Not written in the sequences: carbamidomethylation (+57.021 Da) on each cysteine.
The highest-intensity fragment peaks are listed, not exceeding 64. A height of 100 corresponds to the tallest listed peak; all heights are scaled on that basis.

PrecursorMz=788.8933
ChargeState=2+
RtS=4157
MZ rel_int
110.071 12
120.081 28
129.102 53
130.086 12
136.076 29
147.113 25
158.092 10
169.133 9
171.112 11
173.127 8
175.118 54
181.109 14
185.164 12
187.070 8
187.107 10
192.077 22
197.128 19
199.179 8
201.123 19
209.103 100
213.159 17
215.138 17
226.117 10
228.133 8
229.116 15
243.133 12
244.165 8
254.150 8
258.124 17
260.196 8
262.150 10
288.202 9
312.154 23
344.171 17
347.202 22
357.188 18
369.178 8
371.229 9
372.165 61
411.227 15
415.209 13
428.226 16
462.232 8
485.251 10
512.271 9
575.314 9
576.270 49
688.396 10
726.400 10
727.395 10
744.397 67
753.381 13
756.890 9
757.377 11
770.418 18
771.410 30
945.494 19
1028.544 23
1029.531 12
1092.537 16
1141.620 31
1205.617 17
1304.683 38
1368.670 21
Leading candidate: AHYLM[+15.9949]EQLLDTAR (confidence 99%)
Modifications: oxidation on M5; Calculated monoisotopic mass: 1575.7715 Da; Share of listed intensity explained: 42%; Backbone bonds with an ion: 10 of 12; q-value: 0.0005; Measured neutral mass: 1575.772 Da; Stretches of unproven order: E6-Q7, T11-A12
Labelled peaks: 110.071 Imm-H, 136.076 Imm-Y, 158.092 y1-NH3, 175.118 y1, 181.109 a2, 209.103 b2, 344.171 a3, 347.202 y3, 372.165 b3, 462.232 y4, 485.251 b4, 575.314 y5, 688.396 y6, 753.381 y12²⁺, 756.890 precursor-CH4SO²⁺, 945.494 y8, 1092.537 y9, 1141.620 y10-CH4SO, 1205.617 y10, 1304.683 y11-CH4SO, 1368.670 y11

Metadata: Enzyme used for proteolysis: trypsin. The fragmentation method was HCD, and the measurements were made on Q Exactive Plus.